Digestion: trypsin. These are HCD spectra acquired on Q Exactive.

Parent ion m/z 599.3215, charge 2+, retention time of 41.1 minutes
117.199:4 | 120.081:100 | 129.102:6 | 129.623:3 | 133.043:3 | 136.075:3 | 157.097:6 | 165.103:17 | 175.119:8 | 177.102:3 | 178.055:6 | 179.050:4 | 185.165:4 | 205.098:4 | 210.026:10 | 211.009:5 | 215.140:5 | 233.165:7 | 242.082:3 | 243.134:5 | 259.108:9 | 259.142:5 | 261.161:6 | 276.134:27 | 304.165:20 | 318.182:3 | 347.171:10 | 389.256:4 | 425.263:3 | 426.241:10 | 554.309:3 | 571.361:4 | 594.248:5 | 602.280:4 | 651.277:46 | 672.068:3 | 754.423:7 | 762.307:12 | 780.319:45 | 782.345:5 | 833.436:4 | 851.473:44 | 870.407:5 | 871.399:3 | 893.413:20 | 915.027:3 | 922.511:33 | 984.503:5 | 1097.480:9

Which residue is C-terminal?
R, arginine.

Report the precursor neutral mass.
The m/z less the proton mass (1.00728), all multiplied by 2, is 1196.628 Da.

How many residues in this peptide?
10 amino acid residues.

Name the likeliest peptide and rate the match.
FQAPSLELHR (99%)

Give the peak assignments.
120.081 imm F | 175.119 y1 | 215.140 int LE-CO | 243.134 int LE | 259.108 b2-NH3 | 276.134 b2 | 347.171 b3 | 425.263 y3 | 426.241 y7++ | 554.309 y4 | 754.423 y6 | 851.473 y7 | 922.511 y8

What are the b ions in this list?
b2 and b3.

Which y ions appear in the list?
y1, y3, y4, y6, y7 and y8.

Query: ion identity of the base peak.
The m/z 120.081 peak is imm F, meaning the immonium ion of phenylalanine.

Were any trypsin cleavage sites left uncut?
None were missed.